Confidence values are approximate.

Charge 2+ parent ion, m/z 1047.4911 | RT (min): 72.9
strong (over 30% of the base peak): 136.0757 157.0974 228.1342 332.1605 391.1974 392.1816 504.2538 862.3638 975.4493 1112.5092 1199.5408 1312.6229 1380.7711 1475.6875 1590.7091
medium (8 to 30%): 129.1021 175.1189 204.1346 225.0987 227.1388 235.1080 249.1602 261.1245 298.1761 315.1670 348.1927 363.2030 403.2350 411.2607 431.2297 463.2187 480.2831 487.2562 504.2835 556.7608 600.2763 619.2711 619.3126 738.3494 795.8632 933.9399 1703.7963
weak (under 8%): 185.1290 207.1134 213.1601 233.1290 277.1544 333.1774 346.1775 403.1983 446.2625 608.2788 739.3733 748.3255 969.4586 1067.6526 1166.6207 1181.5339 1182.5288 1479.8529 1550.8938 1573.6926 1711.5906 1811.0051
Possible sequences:
* (+43.01)-LAYIDYLSHLNEDNNTR: fairly confident
PTMs: carbamylation on the N-terminus | Precursor mass error: -6.6 ppm | Share of listed intensity explained: 74% | Order taken from the database: N14-T16
Interpreted peaks:
mz,ion
129.1021,a1
136.0757,Imm-Y
157.0974,b1
175.1189,y1
207.1134,int. AY-28
225.0987,int. SH
228.1342,b2
235.1080,int. AY
249.1602,int. YI-28
277.1544,int. YI
348.1927,int. AYI
363.2030,a3
391.1974,b3
392.1816,int. YID
463.2187,int. AYID
504.2538,y4
504.2835,b4
556.7608,y9(2+)
600.2763,y10(2+)
619.2711,y5
619.3126,b5
738.3494,b12(2+)
748.3255,y6
795.8632,b13(2+)
862.3638,y7
933.9399,y15(2+)
969.4586,y16(2+)
975.4493,y8
1112.5092,y9
1181.5339,y10-18
1182.5288,y10-17
1199.5408,y10
1312.6229,y11
1475.6875,b12
1573.6926,b13-17
1590.7091,y13
1703.7963,y14

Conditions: Sample organism: Homo sapiens. Conditions of this sample: clinical group: histologically normal; time: adult; material: CD4+ T cells; extract: basic reversed-phase peptide fractionation; method: basic reversed-phase fractionation, LTQ Orbitrap Elite; fraction: 18. Fragmented by HCD.